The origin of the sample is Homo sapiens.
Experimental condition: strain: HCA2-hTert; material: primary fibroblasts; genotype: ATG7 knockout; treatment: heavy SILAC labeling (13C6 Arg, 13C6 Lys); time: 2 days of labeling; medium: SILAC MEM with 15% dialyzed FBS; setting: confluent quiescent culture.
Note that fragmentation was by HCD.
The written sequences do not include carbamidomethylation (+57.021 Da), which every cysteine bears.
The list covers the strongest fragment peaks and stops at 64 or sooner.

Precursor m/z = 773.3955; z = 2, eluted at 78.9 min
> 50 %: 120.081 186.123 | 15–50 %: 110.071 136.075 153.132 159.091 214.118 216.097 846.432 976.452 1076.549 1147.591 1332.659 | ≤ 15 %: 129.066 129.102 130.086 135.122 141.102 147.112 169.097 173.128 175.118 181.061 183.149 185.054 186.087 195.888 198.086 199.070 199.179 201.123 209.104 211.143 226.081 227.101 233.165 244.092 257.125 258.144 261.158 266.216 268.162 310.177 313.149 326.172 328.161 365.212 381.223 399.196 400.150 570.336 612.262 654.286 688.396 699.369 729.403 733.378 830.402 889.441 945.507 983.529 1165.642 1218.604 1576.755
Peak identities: 120.081 is imm(F), 129.102 is y1-18, 130.086 is y1-17, 136.075 is imm(Y), 147.112 is y1, 186.087 is int. NA, 186.123 is a2, 214.118 is b2, 233.165 is int. FL-28, 257.125 is int. NAA, 261.158 is int. FL, 310.177 is y2, 328.161 is b3, 399.196 is b4, 570.336 is y4, 699.369 is y5, 846.432 is y6, 945.507 is y7, 976.452 is b9, 1076.549 is y8, 1147.591 is y9, 1218.604 is y10, 1332.659 is y11
Candidates, best first:
- NVNAAMVFEFLYK, 99%
Chemical formula: C73H108N16O19S
Calculated monoisotopic mass: 1544.7697 Da
Error: +4.3 ppm
Bonds covered: 10 of 12
Protein: AP-2 complex subunit mu (AP2M1, Q96CW1)
Position in protein: 72-84
Neutral mass: 1544.776 Da